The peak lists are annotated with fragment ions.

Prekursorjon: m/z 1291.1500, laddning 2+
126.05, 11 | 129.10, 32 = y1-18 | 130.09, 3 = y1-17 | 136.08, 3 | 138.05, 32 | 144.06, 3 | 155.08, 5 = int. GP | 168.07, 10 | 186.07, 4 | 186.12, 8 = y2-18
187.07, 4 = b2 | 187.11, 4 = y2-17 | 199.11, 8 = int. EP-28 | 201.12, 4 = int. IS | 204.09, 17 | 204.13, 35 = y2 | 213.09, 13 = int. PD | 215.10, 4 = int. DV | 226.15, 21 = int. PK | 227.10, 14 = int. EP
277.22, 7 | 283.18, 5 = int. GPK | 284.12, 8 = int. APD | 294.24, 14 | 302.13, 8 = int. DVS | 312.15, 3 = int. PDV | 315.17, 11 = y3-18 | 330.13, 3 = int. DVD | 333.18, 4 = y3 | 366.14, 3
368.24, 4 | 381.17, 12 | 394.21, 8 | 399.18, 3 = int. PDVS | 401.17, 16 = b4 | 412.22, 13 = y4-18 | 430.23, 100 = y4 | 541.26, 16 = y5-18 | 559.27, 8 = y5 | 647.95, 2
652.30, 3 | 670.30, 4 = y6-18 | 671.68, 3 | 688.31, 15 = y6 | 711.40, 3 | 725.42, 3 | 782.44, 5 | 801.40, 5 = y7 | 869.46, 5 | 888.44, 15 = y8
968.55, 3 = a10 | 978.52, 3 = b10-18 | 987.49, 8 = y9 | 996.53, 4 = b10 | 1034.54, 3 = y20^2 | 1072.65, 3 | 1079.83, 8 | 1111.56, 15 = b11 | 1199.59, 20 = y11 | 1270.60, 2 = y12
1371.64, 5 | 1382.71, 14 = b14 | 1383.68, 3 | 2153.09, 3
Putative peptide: ADVDISGPKIDVTAPDVSIEEPEGK [high, 99%]
Modifications: none; Calculated monoisotopic mass: 2580.2807 Da; Precursor error: +1.9 ppm; Explained intensity: 73%; Bond coverage: 15 of 24; Source protein: Neuroblast differentiation-associated protein AHNAK (AHNAK, Q09666); Species: Homo sapiens; Observed mass: 2580.285 Da; Order taken from the database: A1-D2, V3-D4, S6-I10, V12-T13, P15-D16, G24-K25

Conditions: Organism of origin: Homo sapiens. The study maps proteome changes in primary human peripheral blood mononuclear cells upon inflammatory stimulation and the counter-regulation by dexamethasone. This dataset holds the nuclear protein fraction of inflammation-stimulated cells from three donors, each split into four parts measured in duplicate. The sample: material: peripheral blood mononuclear cells; treatment: inflammatory stimulation; extract: nuclear proteins; method: Q Exactive LC-MS/MS. Proteolysis: trypsin. Fragmentation = HCD.